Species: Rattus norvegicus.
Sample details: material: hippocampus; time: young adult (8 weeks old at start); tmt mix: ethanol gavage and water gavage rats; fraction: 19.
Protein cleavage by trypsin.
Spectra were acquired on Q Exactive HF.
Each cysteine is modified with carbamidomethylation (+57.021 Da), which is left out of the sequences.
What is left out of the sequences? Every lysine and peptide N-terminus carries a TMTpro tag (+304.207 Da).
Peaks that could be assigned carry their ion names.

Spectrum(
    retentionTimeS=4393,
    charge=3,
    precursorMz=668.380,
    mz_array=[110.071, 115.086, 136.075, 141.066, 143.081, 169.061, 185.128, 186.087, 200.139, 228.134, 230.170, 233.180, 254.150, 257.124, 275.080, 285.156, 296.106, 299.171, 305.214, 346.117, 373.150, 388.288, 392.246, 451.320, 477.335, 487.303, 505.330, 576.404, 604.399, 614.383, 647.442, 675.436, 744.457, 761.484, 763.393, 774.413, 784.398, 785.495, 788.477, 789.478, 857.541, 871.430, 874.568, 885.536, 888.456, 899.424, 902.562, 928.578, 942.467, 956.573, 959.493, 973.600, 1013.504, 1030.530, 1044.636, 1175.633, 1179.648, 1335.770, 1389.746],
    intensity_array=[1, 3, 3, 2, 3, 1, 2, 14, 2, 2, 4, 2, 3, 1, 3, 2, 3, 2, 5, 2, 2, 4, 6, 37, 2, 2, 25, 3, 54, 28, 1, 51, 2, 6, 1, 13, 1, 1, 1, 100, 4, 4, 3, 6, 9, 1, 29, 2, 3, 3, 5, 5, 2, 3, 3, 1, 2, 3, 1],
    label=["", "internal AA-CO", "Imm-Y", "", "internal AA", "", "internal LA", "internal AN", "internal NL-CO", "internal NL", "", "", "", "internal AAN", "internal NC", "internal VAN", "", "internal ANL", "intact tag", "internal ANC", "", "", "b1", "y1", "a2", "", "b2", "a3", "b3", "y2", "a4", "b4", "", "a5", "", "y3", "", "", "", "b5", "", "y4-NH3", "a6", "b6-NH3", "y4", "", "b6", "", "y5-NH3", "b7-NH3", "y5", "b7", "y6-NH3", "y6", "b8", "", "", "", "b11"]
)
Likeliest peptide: SLVANLAAANCYK (secure, 99%)
Molecular formula: C76[13C]14H149N19[15N]4O25S
Monoisotopic mass: 2002.1167 Da
Intensity explained: 91%
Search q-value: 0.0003
Protein's organism: Rattus norvegicus
Neutral mass: 2002.118 Da
Order not shown by the fragments: none